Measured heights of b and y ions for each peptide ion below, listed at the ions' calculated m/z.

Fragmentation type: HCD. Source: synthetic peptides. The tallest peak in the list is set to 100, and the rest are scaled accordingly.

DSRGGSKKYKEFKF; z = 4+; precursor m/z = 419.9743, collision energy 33
#1 166.086	100 "y1"
#2 180.087	3 "b3^2"
#3 203.066	5 "b2"
#4 221.128	2 "y3^2"
#5 285.650	1 "y4^2"
#6 294.181	45 "y2"
#7 327.170	1 "b9^3"
#8 344.672	2 "b7^2"
#9 349.697	4 "y5^2"
#10 359.167	8 "b3"
#11 369.868	35 "b10^3"
#12 373.218	3 "y8^3"
#13 402.229	5 "y9^3"
#14 408.720	41 "b8^2"
#15 412.883	16 "b11^3"
#16 431.229	8 "y6^2"
#17 440.243	5 "y11^3"
#18 441.250	17 "y3"
#19 461.905	11 "b12^3"
#20 473.210	15 "b5"
#21 490.251	19 "b9^2"
#22 492.277	9 "y12^3"
#23 495.276	14 "y7^2"
#24 504.604	55 "b13^3"
#25 521.288	35 "y13^3"
#26 554.299	11 "b10^2"
#27 559.324	4 "y8^2"
#28 560.242	17 "b6"
#29 570.292	12 "y4"
#30 618.820	12 "b11^2"
#31 631.351	2 "y10^2"
#32 659.861	2 "y11^2"
#33 688.337	21 "b7"
#34 692.354	15 "b12^2"
#35 698.387	6 "y5"
#36 816.432	3 "b8"
#37 861.451	6 "y6"

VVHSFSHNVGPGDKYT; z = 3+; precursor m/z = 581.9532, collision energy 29
#1 120.066	10 "y1"
#2 199.144	16 "b2"
#3 283.129	26 "y2"
#4 336.203	34 "b3"
#5 340.666	10 "y6^2"
#6 369.177	2 "y7^2"
#7 397.701	30 "b7^2"
#8 411.224	10 "y3"
#9 423.235	6 "b4"
#10 454.722	100 "b8^2"
#11 475.733	2 "y9^2"
#12 504.257	22 "b9^2"
#13 526.251	2 "y4"
#14 532.767	20 "b10^2"
#15 544.262	4 "y10^2"
#16 581.294	3 "b11^2"
#17 583.272	4 "y5"
#18 587.778	3 "y11^2"
#19 609.804	3 "b12^2"
#20 657.336	6 "b6"
#21 661.312	4 "y12^2"
#22 667.318	13 "b13^2"
#23 680.325	26 "y6"
#24 704.828	25 "y13^2"
#25 731.365	8 "b14^2"
#26 737.346	50 "y7"
#27 773.358	25 "y14^2"
#28 794.394	6 "b7"
#29 812.897	2 "b15^2"
#30 822.892	2 "y15^2"
#31 836.415	11 "y8"
#32 908.437	6 "b8"
#33 950.458	6 "y9"
#34 1007.506	4 "b9"
#35 1064.527	3 "b10"
#36 1174.549	1 "y11"

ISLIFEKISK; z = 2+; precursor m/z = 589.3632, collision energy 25
#1 147.113	12 "y1"
#2 201.123	29 "b2"
#3 234.145	13 "y2"
#4 314.207	37 "b3"
#5 347.229	8 "y3"
#6 376.221	2 "y6^2"
#7 427.292	13 "b4"
#8 432.763	9 "y7^2"
#9 475.324	8 "y4"
#10 489.305	61 "y8^2"
#11 532.821	76 "y9^2"
#12 574.360	3 "b5"
#13 604.366	18 "y5"
#14 703.403	2 "b6"
#15 751.435	100 "y6"
#16 831.497	5 "b7"
#17 864.519	56 "y7"
#18 944.582	9 "b8"
#19 977.603	36 "y8"
#20 1031.614	6 "b9"
#21 1064.635	24 "y9"

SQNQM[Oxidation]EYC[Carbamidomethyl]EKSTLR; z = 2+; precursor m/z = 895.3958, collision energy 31
#1 175.119	33 "y1"
#2 216.098	73 "b2"
#3 288.203	5 "y2"
#4 330.141	18 "b3"
#5 389.251	21 "y3"
#6 458.199	22 "b4"
#7 476.283	72 "y4"
#8 604.378	30 "y5"
#9 605.235	12 "b5"
#10 666.800	13 "y10^2"
#11 730.829	25 "y11^2"
#12 733.420	23 "y6"
#13 734.277	12 "b6"
#14 787.851	100 "y12^2"
#15 893.451	68 "y7"
#16 1056.514	68 "y8"
#17 1185.557	58 "y9"
#18 1332.592	31 "y10"
#19 1460.651	10 "y11"
#20 1574.694	15 "y12"

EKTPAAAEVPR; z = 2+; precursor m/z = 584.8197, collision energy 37
#1 175.119	7 "y1"
#2 258.145	24 "b2"
#3 272.172	10 "y2"
#4 359.193	20 "b3"
#5 371.240	12 "y3"
#6 405.727	13 "y8^2"
#7 456.245	2 "b4"
#8 500.283	5 "y4"
#9 571.320	13 "y5"
#10 642.357	24 "y6"
#11 713.394	18 "y7"
#12 798.399	3 "b8"
#13 810.447	100 "y8"
#14 911.495	21 "y9"

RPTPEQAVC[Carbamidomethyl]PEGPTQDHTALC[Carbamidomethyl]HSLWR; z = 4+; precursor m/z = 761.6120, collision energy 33
#1 175.119	21 "y1"
#2 254.161	19 "b2"
#3 291.156	3 "b5^2"
#4 349.690	2 "y5^2"
#5 355.185	17 "b6^2"
#6 361.198	7 "y2"
#7 390.704	37 "b7^2"
#8 440.238	4 "b8^2"
#9 474.282	6 "y3"
#10 486.248	1 "y7^2"
#11 520.253	2 "b9^2"
#12 561.314	17 "y4"
#13 572.290	3 "y9^2"
#14 574.611	2 "y14^3"
#15 581.304	31 "b5"
#16 593.618	3 "y15^3"
#17 640.819	10 "y10^2"
#18 668.983	6 "y17^3"
#19 698.373	18 "y5"
#20 709.363	45 "b6"
#21 722.327	3 "y18^3"
#22 780.400	100 "b7"
#23 812.886	4 "y13^2"
#24 858.404	22 "y6"
#25 861.412	18 "y14^2"
#26 879.468	65 "b8"
#27 889.923	48 "y15^2"
#28 954.445	9 "y16^2"
#29 971.488	14 "y7"
#30 1002.971	50 "y17^2"
#31 1039.499	14 "b9"
#32 1042.525	21 "y8"
#33 1082.986	9 "y18^2"
#34 1143.573	20 "y9"
#35 1168.039	1 "y20^2"
#36 1265.594	2 "b11"
#37 1280.632	18 "y10"
#38 1395.659	10 "y11"
#39 1523.717	3 "y12"
#40 1778.839	1 "y15"

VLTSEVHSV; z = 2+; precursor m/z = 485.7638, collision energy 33
#1 118.086	9 "y1"
#2 205.118	11 "y2"
#3 213.160	47 "b2"
#4 314.207	3 "b3"
#5 342.177	87 "y3"
#6 427.224	15 "b8^2"
#7 441.246	22 "y4"
#8 570.288	12 "y5"
#9 657.320	37 "y6"
#10 758.368	100 "y7"
#11 853.441	11 "b8"
#12 871.452	21 "y8"

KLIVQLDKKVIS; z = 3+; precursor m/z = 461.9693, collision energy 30
#1 106.050	56 "y1"
#2 219.134	51 "y2"
#3 242.186	22 "b2"
#4 287.700	13 "y5^2"
#5 291.702	13 "b5^2"
#6 345.213	7 "y6^2"
#7 355.270	42 "b3"
#8 401.755	13 "y7^2"
#9 446.297	18 "y4"
#10 454.339	67 "b4"
#11 465.785	24 "y8^2"
#12 515.319	64 "y9^2"
#13 533.853	33 "b9^2"
#14 571.861	100 "y10^2"
#15 574.392	44 "y5"
#16 582.397	42 "b5"
#17 583.387	67 "b10^2"
#18 628.403	100 "y11^2"
#19 639.929	13 "b11^2"
#20 689.419	44 "y6"
#21 802.503	38 "y7"
#22 810.508	18 "b7"
#23 930.562	18 "y8"
#24 938.603	18 "b8"
#25 1029.630	13 "y9"

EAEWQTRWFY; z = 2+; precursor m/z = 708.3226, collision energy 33
#1 182.081	31 "y1"
#2 201.087	32 "b2"
#3 329.150	27 "y2"
#4 330.130	23 "b3"
#5 516.209	7 "b4"
#6 671.330	28 "y4"
#7 772.378	85 "y5"
#8 900.436	100 "y6"
#9 901.416	63 "b7"
#10 1086.516	64 "y7"
#11 1087.496	53 "b8"
#12 1215.558	21 "y8"

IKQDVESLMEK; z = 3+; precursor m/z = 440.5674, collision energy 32
#1 147.113	71 "y1"
#2 242.186	18 "b2"
#3 243.140	39 "b4^2"
#4 260.644	5 "y4^2"
#5 276.155	54 "y2"
#6 292.674	4 "b5^2"
#7 304.160	5 "y5^2"
#8 370.245	10 "b3"
#9 400.711	3 "b7^2"
#10 407.196	100 "y3"
#11 418.215	4 "y7^2"
#12 485.272	61 "b4"
#13 520.280	34 "y4"
#14 584.340	20 "b5"
#15 603.805	20 "y10^2"
#16 607.312	92 "y5"
#17 713.383	5 "b6"
#18 736.355	42 "y6"
#19 800.415	11 "b7"
#20 835.423	19 "y7"
#21 950.450	3 "y8"
#22 1078.509	4 "y9"

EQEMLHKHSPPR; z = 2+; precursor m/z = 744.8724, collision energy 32
#1 175.119	18 "y1"
#2 258.108	18 "b2"
#3 272.172	11 "y2"
#4 369.224	82 "y3"
#5 387.151	29 "b3"
#6 429.738	18 "y7^2"
#7 456.257	64 "y4"
#8 486.280	7 "y8^2"
#9 518.192	11 "b4"
#10 551.801	21 "y9^2"
#11 593.315	100 "y5"
#12 616.322	14 "y10^2"
#13 631.276	7 "b5"
#14 657.817	4 "b11^2"
#15 680.351	14 "y11^2"
#16 721.410	64 "y6"
#17 768.334	14 "b6"
#18 858.469	71 "y7"
#19 896.429	21 "b7"
#20 971.553	29 "y8"
#21 1102.594	21 "y9"
#22 1120.520	14 "b9"
#23 1231.636	18 "y10"

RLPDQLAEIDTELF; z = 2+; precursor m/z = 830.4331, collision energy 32
#1 166.086	16 "y1"
#2 270.192	12 "b2"
#3 279.170	34 "y2"
#4 397.730	18 "b7^2"
#5 462.251	37 "b8^2"
#6 482.272	20 "b4"
#7 509.261	1 "y4"
#8 518.793	17 "b9^2"
#9 576.306	7 "b10^2"
#10 610.331	16 "b5"
#11 626.830	22 "b11^2"
#12 691.352	4 "b12^2"
#13 723.415	29 "b6"
#14 794.452	37 "b7"
#15 923.495	100 "b8"
#16 1036.579	35 "b9"
#17 1151.605	38 "b10"
#18 1252.653	12 "b11"
#19 1381.696	66 "b12"
#20 1494.780	3 "b13"